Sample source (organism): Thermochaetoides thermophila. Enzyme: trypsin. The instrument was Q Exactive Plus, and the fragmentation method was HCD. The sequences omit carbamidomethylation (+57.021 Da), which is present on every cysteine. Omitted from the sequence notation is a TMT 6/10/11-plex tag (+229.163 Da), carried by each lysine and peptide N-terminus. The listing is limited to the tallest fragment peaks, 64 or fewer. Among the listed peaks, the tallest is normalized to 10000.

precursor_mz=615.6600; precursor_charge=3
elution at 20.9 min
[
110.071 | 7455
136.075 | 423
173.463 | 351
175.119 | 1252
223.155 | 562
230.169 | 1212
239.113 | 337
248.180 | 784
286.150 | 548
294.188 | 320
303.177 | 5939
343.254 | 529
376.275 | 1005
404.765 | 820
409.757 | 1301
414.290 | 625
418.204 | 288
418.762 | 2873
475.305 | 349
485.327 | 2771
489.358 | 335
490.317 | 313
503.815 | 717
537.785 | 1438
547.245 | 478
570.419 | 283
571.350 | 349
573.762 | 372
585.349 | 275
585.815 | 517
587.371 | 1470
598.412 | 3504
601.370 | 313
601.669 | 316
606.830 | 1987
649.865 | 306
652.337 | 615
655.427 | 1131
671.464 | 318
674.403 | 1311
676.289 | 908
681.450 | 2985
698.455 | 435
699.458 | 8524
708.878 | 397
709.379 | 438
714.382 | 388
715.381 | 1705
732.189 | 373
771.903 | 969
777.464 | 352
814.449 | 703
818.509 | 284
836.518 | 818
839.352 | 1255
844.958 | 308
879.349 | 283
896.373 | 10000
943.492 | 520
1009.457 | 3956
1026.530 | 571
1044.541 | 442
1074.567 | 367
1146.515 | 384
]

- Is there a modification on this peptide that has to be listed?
  No reportable modification.

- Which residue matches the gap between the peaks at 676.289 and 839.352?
  Between the peaks lies a gap of 163.063, matching tyrosine (Y), for which the residue mass is 163.063.

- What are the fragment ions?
  175.119 y1 +R; 303.177 y2 +Q; 418.204 y3 +D; 547.245 y4 +E; 676.289 y5 +E; 839.352 y6 +Y; 896.373 y7 +G; 1009.457 y8 +I; 1146.515 y9 +H; 573.762 y9++; 343.254 b1 +I; 414.290 b2 +A; 485.327 b3 +A; 598.412 b4 +I; 699.458 b5 +T; 836.518 b6 +H; 418.762 b6++; 475.305 b7++ +I; 503.815 b8++ +G; 585.349 b9++ +Y; 649.865 b10++ +E; 771.903 b12++ +ED; 286.150 y2-NH3; 879.349 y7-NH3; 681.450 b5-H2O; 818.509 b6-H2O; 409.757 b6-H2O++; 570.419 a4; 671.464 a5; 239.113 int(TH); 110.071 immonium H; 136.075 immonium Y; 230.169 cleaved tag

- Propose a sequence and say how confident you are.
  IAAITHIGYEEDQR - high, 99%

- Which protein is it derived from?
  5'-nucleotidase-like protein (CTHT_0072030, G0SFT2, Chaetomium thermophilum), residues 227 to 240.

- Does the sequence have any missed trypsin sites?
  None present.